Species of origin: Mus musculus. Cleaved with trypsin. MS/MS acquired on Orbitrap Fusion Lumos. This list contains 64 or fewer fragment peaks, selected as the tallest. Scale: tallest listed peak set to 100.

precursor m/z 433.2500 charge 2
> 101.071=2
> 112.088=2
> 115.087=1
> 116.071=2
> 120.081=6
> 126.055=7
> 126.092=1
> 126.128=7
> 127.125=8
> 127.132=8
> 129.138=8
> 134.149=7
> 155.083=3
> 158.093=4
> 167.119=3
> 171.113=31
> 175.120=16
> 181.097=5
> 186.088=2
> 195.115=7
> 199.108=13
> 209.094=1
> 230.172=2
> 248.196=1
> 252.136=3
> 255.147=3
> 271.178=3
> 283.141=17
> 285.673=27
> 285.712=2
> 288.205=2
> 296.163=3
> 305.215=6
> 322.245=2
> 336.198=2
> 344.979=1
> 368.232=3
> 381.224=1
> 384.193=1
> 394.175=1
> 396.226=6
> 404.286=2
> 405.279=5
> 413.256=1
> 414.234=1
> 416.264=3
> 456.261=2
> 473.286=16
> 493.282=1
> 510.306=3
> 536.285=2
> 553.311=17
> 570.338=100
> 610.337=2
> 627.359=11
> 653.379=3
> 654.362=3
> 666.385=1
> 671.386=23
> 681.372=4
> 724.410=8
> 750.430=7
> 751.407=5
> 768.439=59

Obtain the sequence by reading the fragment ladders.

Taking the precursor at m/z 433.2500 with its charge of 2+, we get a neutral mass of 864.485 Da.

y series, C-terminal residue first, counted from water plus a proton (19.018):
y1 175.120: +156.102 = R
y2 288.205: +113.085 = L/I
y3 416.264: +128.059 = Q
y4 473.286: +57.022 = G
y5 570.338: +97.052 = P
y6 671.386: +101.048 = T
y7 768.439: +97.053 = P
MH+ exceeds the last y ion by 97.05, corresponding to P

The b series goes from the N-terminus, and its starting value is a proton (1.007):
b2 195.115: +194.108 = possibly P + P
b3 296.163: +101.048 = T

PPTPGQLR is the matched peptide, and its calculated mass is 864.482 Da. The mass differences alone cannot distinguish L from I.

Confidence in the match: 0.99
Peak assignments: 101.071 Q immonium, 112.088 R-NH3 immonium, 155.083 int. PG, 158.093 y1-NH3, 167.119 a2, 171.113 int. PT-CO, 175.120 y1, 181.097 int. PT-H2O, 186.088 int. GQ, 195.115 b2, 199.108 int. PT, 271.178 y2-NH3, 283.141 int. PGQ, 285.673 y5 2+, 288.205 y2, 296.163 b3, 336.198 y6 2+, 384.193 int. TPGQ, 396.226 int. PGQL, 416.264 y3, 456.261 y4-NH3, 473.286 y4, 553.311 y5-NH3, 570.338 y5, 653.379 y6-H2O, 654.362 y6-NH3, 671.386 y6, 750.430 y7-H2O, 751.407 y7-NH3, 768.439 y7